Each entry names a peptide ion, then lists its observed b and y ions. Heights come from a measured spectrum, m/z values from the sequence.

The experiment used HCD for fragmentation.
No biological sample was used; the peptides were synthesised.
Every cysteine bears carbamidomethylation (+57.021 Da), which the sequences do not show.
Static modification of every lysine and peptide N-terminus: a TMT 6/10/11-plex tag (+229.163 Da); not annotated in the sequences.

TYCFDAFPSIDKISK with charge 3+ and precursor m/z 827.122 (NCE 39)
[331.22, 44%] "b(1)+"
[376.28, 26%] "y(1)+"
[463.31, 49%] "y(2)+"
[467.33, 100%] "y(4)++"
[494.28, 24%] "b(2)+"
[524.84, 10%] "y(5)++"
[576.39, 23%] "y(3)+"
[581.38, 7%] "y(6)++"
[624.90, 3%] "y(7)++"
[654.31, 29%] "b(3)+"
[673.43, 63%] "y(8)++"
[746.96, 12%] "y(9)++"
[782.48, 21%] "y(10)++"
[801.38, 8%] "b(4)+"
[839.99, 3%] "y(11)++"
[913.53, 3%] "y(12)++"
[916.41, 65%] "b(5)+"
[933.65, 12%] "y(4)+"
[952.49, 6%] "b(12)++"
[987.44, 33%] "b(6)+"
[993.54, 3%] "y(13)++"
[1009.03, 3%] "b(13)++"
[1048.68, 8%] "y(5)+"
[1052.54, 2%] "b(14)++"
[1075.07, 2%] "y(14)++"
[1134.51, 21%] "b(7)+"
[1248.79, 3%] "y(7)+"
[1318.60, 1%] "b(9)+"
[1345.85, 16%] "y(8)+"
[1546.71, 3%] "b(11)+"

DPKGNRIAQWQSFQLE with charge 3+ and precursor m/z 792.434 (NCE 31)
[148.06, 40%] "y(1)+"
[261.14, 68%] "y(2)+"
[345.20, 100%] "b(1)+"
[389.20, 12%] "y(3)+"
[563.84, 8%] "b(6)++"
[620.38, 4%] "b(7)++"
[655.90, 12%] "b(8)++"
[719.93, 28%] "b(9)++"
[812.97, 28%] "b(10)++"
[877.00, 52%] "b(11)++"
[920.52, 56%] "b(12)++"
[994.05, 60%] "b(13)++"
[1016.05, 36%] "y(15)++"
[1058.08, 88%] "b(14)++"
[1114.62, 4%] "b(15)++"

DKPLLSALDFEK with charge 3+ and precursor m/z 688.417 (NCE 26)
[326.70, 2%] "y(3)++"
[345.20, 18%] "b(1)+"
[351.73, 17%] "b(2)++"
[376.28, 21%] "y(1)+"
[400.26, 1%] "b(3)++"
[440.75, 2%] "y(5)++"
[456.80, 17%] "b(4)++"
[505.32, 24%] "y(2)+"
[513.34, 41%] "b(5)++"
[556.86, 31%] "b(6)++"
[592.38, 62%] "b(7)++"
[648.92, 70%] "b(8)++"
[652.39, 54%] "y(3)+"
[681.40, 3%] "y(10)++"
[702.46, 4%] "b(2)+"
[706.43, 100%] "b(9)++"
[767.41, 53%] "y(4)+"
[779.97, 18%] "b(10)++"
[844.49, 18%] "b(11)++"
[860.03, 19%] "y(11)++"
[880.50, 24%] "y(5)+"
[912.59, 2%] "b(4)+"
[951.53, 11%] "y(6)+"
[1025.68, 3%] "b(5)+"
[1038.57, 19%] "y(7)+"
[1112.71, 2%] "b(6)+"
[1151.65, 4%] "y(8)+"
[1183.75, 2%] "b(7)+"
[1361.79, 3%] "y(10)+"

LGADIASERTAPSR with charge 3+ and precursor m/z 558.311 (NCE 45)
[175.12, 34%] "y(1)+"
[262.15, 3%] "y(2)+"
[343.25, 12%] "b(1)+"
[344.20, 9%] "y(6)++"
[359.20, 18%] "y(3)+"
[400.28, 11%] "b(2)+"
[408.72, 2%] "y(7)++"
[430.24, 17%] "y(4)+"
[452.24, 2%] "y(8)++"
[471.31, 16%] "b(3)+"
[487.75, 2%] "y(9)++"
[531.29, 19%] "y(5)+"
[544.30, 25%] "y(10)++"
[571.82, 4%] "b(9)++"
[586.34, 100%] "b(4)+"
[601.81, 1%] "y(11)++"
[622.35, 4%] "b(10)++"
[657.86, 2%] "b(11)++"
[665.84, 5%] "y(13)++"
[687.39, 1%] "y(6)+"
[699.42, 12%] "b(5)+"
[770.46, 5%] "b(6)+"
[857.49, 1%] "b(7)+"
[986.54, 1%] "b(8)+"

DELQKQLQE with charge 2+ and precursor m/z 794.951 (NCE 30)
[276.12, 5%] "y(2)+"
[345.20, 36%] "b(1)+"
[389.20, 2%] "y(3)+"
[474.24, 27%] "b(2)+"
[517.26, 2%] "y(4)+"
[536.82, 33%] "b(5)++"
[587.32, 19%] "b(3)+"
[600.85, 82%] "b(6)++"
[657.40, 82%] "b(7)++"
[715.38, 18%] "b(4)+"
[721.42, 100%] "b(8)++"
[874.52, 14%] "y(5)+"
[1002.58, 8%] "y(6)+"
[1072.64, 4%] "b(5)+"
[1115.66, 9%] "y(7)+"
[1200.70, 5%] "b(6)+"
[1244.70, 9%] "y(8)+"
[1313.78, 3%] "b(7)+"

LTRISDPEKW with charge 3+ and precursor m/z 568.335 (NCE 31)
[300.71, 1%] "b(3)++"
[394.73, 2%] "y(4)++"
[458.28, 100%] "b(6)++"
[562.36, 6%] "y(2)+"
[571.32, 2%] "b(8)++"
[680.87, 1%] "y(9)++"
[691.40, 1%] "y(3)+"
[788.45, 57%] "y(4)+"
[915.55, 3%] "b(6)+"

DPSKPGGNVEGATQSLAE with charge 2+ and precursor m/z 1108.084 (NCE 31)
[148.06, 2%] "y(1)+"
[219.10, 10%] "y(2)+"
[345.20, 100%] "b(1)+"
[529.28, 5%] "b(3)+"
[648.32, 3%] "y(6)+"
[655.88, 12%] "b(9)++"
[720.40, 27%] "b(10)++"
[748.91, 11%] "b(11)++"
[784.43, 28%] "b(12)++"
[834.95, 28%] "b(13)++"
[843.95, 6%] "y(15)++"
[886.54, 31%] "b(4)+"
[898.98, 44%] "b(14)++"
[935.99, 2%] "y(17)++"
[942.50, 55%] "b(15)++"
[999.04, 23%] "b(16)++"
[1034.56, 24%] "b(17)++"
[1211.68, 5%] "b(8)+"
[1310.75, 6%] "b(9)+"
[1329.63, 9%] "y(14)+"
[1439.79, 6%] "b(10)+"
[1870.97, 4%] "y(17)+"

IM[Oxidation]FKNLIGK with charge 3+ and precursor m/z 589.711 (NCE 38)
[343.25, 20%] "b(1)+"
[376.28, 7%] "y(1)+"
[433.30, 38%] "y(2)+"
[490.29, 3%] "b(2)+"
[497.81, 3%] "b(4)++"
[546.38, 25%] "y(3)+"
[554.83, 7%] "b(5)++"
[565.89, 16%] "y(6)++"
[611.38, 10%] "b(6)++"
[639.42, 12%] "y(7)++"
[659.47, 8%] "y(4)+"
[667.92, 10%] "b(7)++"
[696.43, 2%] "b(8)++"
[712.94, 6%] "y(8)++"
[773.51, 100%] "y(5)+"

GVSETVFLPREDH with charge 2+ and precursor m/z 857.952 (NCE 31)
[156.08, 5%] "y(1)+"
[271.10, 2%] "y(2)+"
[287.19, 5%] "b(1)+"
[386.26, 8%] "b(2)+"
[400.15, 1%] "y(3)+"
[473.29, 3%] "b(3)+"
[602.33, 7%] "b(4)+"
[653.30, 7%] "y(5)+"
[658.38, 5%] "b(10)++"
[703.38, 6%] "b(5)+"
[722.90, 6%] "b(11)++"
[766.38, 2%] "y(6)+"
[780.42, 100%] "b(12)++"
[802.45, 9%] "b(6)+"
[913.45, 3%] "y(7)+"
[949.52, 12%] "b(7)+"
[1012.52, 2%] "y(8)+"
[1062.60, 11%] "b(8)+"
[1113.57, 3%] "y(9)+"
[1242.61, 1%] "y(10)+"
[1329.64, 3%] "y(11)+"

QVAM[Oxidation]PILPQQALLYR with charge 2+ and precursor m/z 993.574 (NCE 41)
[175.12, 21%] "y(1)+"
[338.18, 7%] "y(2)+"
[358.23, 100%] "b(1)+"
[451.27, 4%] "y(3)+"
[457.30, 51%] "b(2)+"
[528.33, 58%] "b(3)+"
[564.35, 5%] "y(4)+"
[635.39, 5%] "y(5)+"
[675.37, 11%] "b(4)+"
[763.45, 3%] "y(6)+"
[885.51, 3%] "b(6)+"
[891.50, 1%] "y(7)+"
[988.56, 22%] "y(8)+"
[998.59, 4%] "b(7)+"
[1101.64, 6%] "y(9)+"
[1214.73, 2%] "y(10)+"
[1311.78, 20%] "y(11)+"

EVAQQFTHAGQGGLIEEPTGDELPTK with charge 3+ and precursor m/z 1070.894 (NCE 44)
[359.21, 100%] "b(1)+"
[376.28, 50%] "y(1)+"
[458.28, 71%] "b(2)+"
[477.32, 17%] "y(2)+"
[529.32, 83%] "b(3)+"
[574.38, 82%] "y(3)+"
[585.81, 12%] "b(8)++"
[621.33, 8%] "b(9)++"
[649.84, 8%] "b(10)++"
[657.38, 88%] "b(4)+"
[687.46, 10%] "y(4)+"
[713.87, 3%] "b(11)++"
[742.38, 4%] "b(12)++"
[770.89, 5%] "b(13)++"
[785.44, 83%] "b(5)+"
[816.50, 4%] "y(5)+"
[931.53, 3%] "y(6)+"
[932.50, 41%] "b(6)+"
[988.55, 6%] "y(7)+"
[1033.55, 38%] "b(7)+"
[1170.61, 4%] "b(8)+"
[1186.65, 2%] "y(9)+"
[1241.65, 1%] "b(9)+"

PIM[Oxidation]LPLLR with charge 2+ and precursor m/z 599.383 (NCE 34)
[175.12, 100%] "y(1)+"
[288.20, 5%] "y(2)+"
[440.31, 18%] "b(2)+"
[498.34, 19%] "y(4)+"
[587.34, 22%] "b(3)+"
[611.42, 11%] "y(5)+"
[700.43, 36%] "b(4)+"
[758.46, 5%] "y(6)+"
[871.54, 7%] "y(7)+"
[910.56, 23%] "b(6)+"
[1023.65, 18%] "b(7)+"

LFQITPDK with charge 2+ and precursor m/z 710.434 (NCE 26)
[343.25, 63%] "b(1)+"
[376.28, 100%] "y(1)+"
[490.32, 36%] "b(2)+"
[588.36, 76%] "y(3)+"
[618.38, 42%] "b(3)+"
[689.40, 68%] "y(4)+"
[731.47, 57%] "b(4)+"
[802.49, 32%] "y(5)+"
[832.51, 53%] "b(5)+"
[930.55, 26%] "y(6)+"
[1044.59, 92%] "b(7)+"
[1077.61, 54%] "y(7)+"

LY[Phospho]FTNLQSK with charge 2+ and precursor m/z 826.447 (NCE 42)
[343.25, 100%] "b(1)+"
[376.28, 53%] "y(1)+"
[463.31, 62%] "y(2)+"
[586.28, 43%] "b(2)+"
[591.37, 30%] "y(3)+"
[704.45, 15%] "y(4)+"
[733.35, 14%] "b(3)+"
[818.49, 11%] "y(5)+"
[834.40, 6%] "b(4)+"
[919.54, 8%] "y(6)+"
[948.44, 21%] "b(5)+"
[1061.53, 6%] "b(6)+"
[1066.61, 5%] "y(7)+"
[1189.59, 3%] "b(7)+"
[1309.64, 1%] "y(8)+"